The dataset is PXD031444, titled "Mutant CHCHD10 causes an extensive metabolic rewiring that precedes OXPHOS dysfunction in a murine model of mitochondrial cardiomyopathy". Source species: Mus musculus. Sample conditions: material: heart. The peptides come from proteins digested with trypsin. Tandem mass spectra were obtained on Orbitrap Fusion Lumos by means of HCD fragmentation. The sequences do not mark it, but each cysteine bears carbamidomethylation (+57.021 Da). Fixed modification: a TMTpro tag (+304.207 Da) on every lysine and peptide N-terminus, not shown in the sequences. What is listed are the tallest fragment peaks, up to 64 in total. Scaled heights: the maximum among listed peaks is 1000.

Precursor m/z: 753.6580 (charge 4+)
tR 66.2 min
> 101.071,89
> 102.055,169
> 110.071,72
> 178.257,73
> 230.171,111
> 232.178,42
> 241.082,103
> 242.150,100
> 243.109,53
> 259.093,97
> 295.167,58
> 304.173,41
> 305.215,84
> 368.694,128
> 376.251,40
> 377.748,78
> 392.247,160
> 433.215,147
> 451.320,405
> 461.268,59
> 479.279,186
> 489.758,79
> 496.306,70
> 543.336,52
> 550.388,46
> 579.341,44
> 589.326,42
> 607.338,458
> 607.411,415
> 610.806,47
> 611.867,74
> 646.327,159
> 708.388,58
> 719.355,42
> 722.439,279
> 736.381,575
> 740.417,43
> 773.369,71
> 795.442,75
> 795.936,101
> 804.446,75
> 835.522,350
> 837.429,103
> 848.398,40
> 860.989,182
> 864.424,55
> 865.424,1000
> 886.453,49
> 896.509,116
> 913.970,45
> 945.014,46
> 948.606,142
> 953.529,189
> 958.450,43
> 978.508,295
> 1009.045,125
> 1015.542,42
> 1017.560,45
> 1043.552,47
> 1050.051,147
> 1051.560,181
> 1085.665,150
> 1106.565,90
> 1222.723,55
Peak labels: 101.071 Imm-Q, 102.055 Imm-E, 110.071 Imm-H, 241.082 int. EE-H2O, 242.150 int. LQ, 243.109 int. QN, 259.093 int. EE, 305.215 whole tag, 392.247 b1+, 451.320 y1+, 461.268 b2-H2O+, 479.279 b2+, 543.336 y7++, 550.388 y2+, 579.341 a3+, 589.326 b3-H2O+, 607.338 b3+, 607.411 y3+, 611.867 y8++, 708.388 a4+, 719.355 b4-NH3+, 722.439 y4+, 736.381 b4+, 740.417 y10++, 795.442 y11-H2O++, 795.936 y11-NH3++, 804.446 y11++, 835.522 y5+, 837.429 a5+, 848.398 b5-NH3+, 860.989 y12++, 865.424 b5+, 896.509 y13++, 945.014 y14-NH3++, 948.606 y6+, 953.529 y14++, 978.508 b6+, 1009.045 y15-NH3++, 1017.560 y15++, 1085.665 y7+, 1106.565 b7+, 1222.723 y8+
Call: SSQEELQNALQQEHHIIDGVK
Confidence: confident
PTMs: only the fixed ones
Molecular formula: C117[13C]14H213N33[15N]4O43
Precursor error: +2.0 ppm
Cleavages seen: 19 of 20
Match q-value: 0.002
Protein match: SRA stem-loop-interacting RNA-binding protein, mitochondrial (Slirp, Q9D8T7)
Observed mass: 3010.603 Da
Order not fixed by the main ion series: Q12-E13